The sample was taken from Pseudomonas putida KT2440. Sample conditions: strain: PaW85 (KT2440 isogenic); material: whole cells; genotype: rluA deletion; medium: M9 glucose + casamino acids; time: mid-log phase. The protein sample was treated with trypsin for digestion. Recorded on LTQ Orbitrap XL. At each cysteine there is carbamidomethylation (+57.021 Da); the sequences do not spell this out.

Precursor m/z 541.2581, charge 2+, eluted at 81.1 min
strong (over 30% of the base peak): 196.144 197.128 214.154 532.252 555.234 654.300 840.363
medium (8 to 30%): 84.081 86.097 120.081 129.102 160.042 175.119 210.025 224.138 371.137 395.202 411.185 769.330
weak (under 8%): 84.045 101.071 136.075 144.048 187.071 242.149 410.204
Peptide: QLADVCGYR [confident, 99%]
Calculated mass: 1080.5022 Da
Precursor error: -0.5 ppm
Share of listed intensity explained: 74%
Bond coverage: 6 of 8
Organism: Pseudomonas putida
Measured neutral mass: 1080.502 Da
Order not shown by the fragments: Q1-L2, G7-Y8
Explained peaks: y1 = 175.12, y3 = 395.20, y4 = 555.23, y5 = 654.30, y6 = 769.33, y7 = 840.36, b2 = 242.15, b2-H2O = 224.14, b4-H2O = 410.20, b4-NH3 = 411.19, a1 = 101.07, a2 = 214.15, precursor-H2O++ = 532.25, int AD = 187.07, Q-NH3 immonium = 84.05, L/I immonium = 86.10, Y immonium = 136.08